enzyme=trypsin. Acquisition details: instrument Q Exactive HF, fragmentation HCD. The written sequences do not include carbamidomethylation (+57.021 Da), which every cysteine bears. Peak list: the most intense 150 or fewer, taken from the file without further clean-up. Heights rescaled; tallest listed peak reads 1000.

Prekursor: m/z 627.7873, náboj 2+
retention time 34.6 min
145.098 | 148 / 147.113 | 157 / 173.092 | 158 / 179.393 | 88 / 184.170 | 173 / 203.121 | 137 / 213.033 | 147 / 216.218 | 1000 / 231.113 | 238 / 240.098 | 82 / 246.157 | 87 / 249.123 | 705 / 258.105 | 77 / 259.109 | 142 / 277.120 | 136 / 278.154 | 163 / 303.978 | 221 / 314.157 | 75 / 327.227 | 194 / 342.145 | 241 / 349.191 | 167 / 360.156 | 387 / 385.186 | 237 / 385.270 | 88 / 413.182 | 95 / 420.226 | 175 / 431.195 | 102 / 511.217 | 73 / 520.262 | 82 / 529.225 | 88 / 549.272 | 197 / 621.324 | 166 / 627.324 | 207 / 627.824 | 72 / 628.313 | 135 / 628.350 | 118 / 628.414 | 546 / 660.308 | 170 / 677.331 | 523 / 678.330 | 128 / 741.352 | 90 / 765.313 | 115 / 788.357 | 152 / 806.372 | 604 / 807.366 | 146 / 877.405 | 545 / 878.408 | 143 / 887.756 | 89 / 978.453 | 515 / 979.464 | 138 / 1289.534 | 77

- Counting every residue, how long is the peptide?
  11 residues in total.

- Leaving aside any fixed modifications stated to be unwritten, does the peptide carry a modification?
  The answer is no.

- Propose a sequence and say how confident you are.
  EFTAEQEAAMK
Assignment confidence: very strong
Next best: none close

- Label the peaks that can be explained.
  145.098  internal TA-CO
147.113  y1
173.092  internal TA
249.123  a2
259.109  b2-H2O
277.120  b2
278.154  y2
349.191  y3
360.156  b3-H2O
420.226  y4
431.195  b4-H2O
549.272  y5
660.308  y6-NH3
677.331  y6
678.330  y6 isotope
788.357  y7-H2O
806.372  y7
877.405  y8
878.408  y8 isotope
978.453  y9
979.464  y9 isotope

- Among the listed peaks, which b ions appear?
  b2.

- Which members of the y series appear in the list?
  y1, y2, y3, y4, y5, y6, y7, y8 and y9.